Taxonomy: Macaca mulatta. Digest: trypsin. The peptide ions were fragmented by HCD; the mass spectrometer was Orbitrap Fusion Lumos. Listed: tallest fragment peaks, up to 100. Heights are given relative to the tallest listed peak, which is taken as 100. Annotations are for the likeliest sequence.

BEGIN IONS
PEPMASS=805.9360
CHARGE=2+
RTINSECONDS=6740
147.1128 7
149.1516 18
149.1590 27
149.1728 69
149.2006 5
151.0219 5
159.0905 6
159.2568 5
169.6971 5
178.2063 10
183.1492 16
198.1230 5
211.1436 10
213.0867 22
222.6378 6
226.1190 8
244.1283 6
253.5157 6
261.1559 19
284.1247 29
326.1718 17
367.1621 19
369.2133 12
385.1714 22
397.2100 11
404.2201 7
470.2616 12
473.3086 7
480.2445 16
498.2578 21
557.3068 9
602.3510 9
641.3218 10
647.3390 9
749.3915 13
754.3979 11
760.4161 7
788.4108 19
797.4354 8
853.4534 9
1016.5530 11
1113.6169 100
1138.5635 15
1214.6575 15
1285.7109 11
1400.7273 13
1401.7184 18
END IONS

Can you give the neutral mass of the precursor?
Applying (m/z − 1.00728) × 2 yields 1609.857 Da.

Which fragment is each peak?
147.1128 y1 +K | 261.1559 y2 +N | 473.3086 y4 +LV | 602.3510 y5 +E | 1016.5530 y9 | 1113.6169 y10 +P | 557.3068 y10++ | 1214.6575 y11 +T | 1285.7109 y12 +A | 1400.7273 y13 +D | 749.3915 y14++ +P | 211.1436 b2 +LP | 326.1718 b3 +D | 397.2100 b4 +A | 498.2578 b5 +T | 1138.5635 b11 | 244.1283 y2-NH3 | 480.2445 b5-H2O | 183.1492 a2 | 369.2133 a4 | 470.2616 a5 | 797.4354 precursor-NH3++ | 213.0867 int(PD) | 284.1247 int(PDA) | 385.1714 int(PDAT)

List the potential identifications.
LPDATPTELAELVNK (prob. 0.99)

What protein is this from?
Vitamin D-binding protein (GC, F6WR51), residues 446 to 460.

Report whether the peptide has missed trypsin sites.
None.